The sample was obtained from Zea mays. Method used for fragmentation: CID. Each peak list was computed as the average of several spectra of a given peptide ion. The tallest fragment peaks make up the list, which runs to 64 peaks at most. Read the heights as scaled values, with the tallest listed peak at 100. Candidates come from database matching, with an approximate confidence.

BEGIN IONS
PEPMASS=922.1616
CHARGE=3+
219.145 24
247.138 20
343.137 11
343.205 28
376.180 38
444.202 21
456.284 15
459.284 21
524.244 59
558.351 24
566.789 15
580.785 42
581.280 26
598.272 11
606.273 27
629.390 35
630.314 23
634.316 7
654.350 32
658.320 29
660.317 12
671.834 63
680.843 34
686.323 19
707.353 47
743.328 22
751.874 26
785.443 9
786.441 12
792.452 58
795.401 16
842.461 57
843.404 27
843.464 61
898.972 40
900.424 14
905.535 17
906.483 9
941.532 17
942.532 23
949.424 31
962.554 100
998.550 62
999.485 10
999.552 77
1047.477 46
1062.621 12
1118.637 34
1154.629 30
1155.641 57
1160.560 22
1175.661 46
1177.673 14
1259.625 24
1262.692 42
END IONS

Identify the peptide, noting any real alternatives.
FDGTGKPMNVLVTAASGGVGLYAVQLAK
ID confidence: almost certain, 99%

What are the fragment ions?
| m/z | ion |
|---|---|
| 962.554 | y_9 |
| 671.834 | b_13-H2O++ |
| 524.244 | b_10++ |
| 792.452 | y_7 |
| 707.353 | b_14-H2O++ |
| 1047.477 | b_10 |
| 1175.661 | y_12 |
| 580.785 | b_11++ |
| 1262.692 | y_13 |
| 629.390 | y_6 |
| 680.843 | b_13++ |
| 1118.637 | y_11 |
| 654.350 | internal PMNVLV |
| 606.273 | b_6 |
| 843.404 | b_18-H2O++ |
| 581.280 | b_11++ iso1 |
| 751.874 | b_15++ |
| 558.351 | y_5 |
| 1259.625 | b_12 |
| 630.314 | b_12++ |
| 1160.560 | b_11 |
| 459.284 | y_4 |
| 905.535 | y_8 |
| 795.401 | b_16++ |
| 343.137 | internal PMN |